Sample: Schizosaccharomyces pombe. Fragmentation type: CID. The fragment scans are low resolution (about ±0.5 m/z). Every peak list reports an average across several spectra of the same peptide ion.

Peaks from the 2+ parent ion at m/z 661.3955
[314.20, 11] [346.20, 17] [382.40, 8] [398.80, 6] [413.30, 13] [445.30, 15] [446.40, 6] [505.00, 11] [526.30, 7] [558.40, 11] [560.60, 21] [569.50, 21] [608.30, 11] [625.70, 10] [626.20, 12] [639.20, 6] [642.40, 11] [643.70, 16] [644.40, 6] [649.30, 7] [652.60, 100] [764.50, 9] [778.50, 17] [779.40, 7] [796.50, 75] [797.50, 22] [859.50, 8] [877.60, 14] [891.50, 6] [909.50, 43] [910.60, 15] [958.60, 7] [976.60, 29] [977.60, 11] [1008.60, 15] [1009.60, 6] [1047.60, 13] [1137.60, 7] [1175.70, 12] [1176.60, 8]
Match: ALEVLHTLVAQK
Estimated probability: 0.99
Could also be: n/a
Modified residues: none; Calculated mass: 1320.7765 Da; Matched intensity: 88%; Source protein: Fatty acid synthase subunit alpha (fas2, Q10289); Protein positions: 147-158; Taxon: Schizosaccharomyces pombe
Fragment ions:
  314.20 b3
  346.20 y3
  398.80 y7^2+
  413.30 b4
  445.30 y4
  505.00 y9^2+
  526.30 b5
  558.40 y5
  560.60 y10-18^2+
  569.50 y10^2+
  626.20 y11^2+
  642.40 y6-17
  652.60 precursor-18^2+
  764.50 b7
  778.50 y7-18
  796.50 y7
  797.50 y7 isotope
  859.50 b8-18
  877.60 b8
  891.50 y8-18
  909.50 y8
  910.60 y8 isotope
  958.60 b9-18
  976.60 b9
  977.60 b9 isotope
  1008.60 y9
  1009.60 y9 isotope
  1047.60 b10
  1137.60 y10
  1175.70 b11
  1176.60 b11 isotope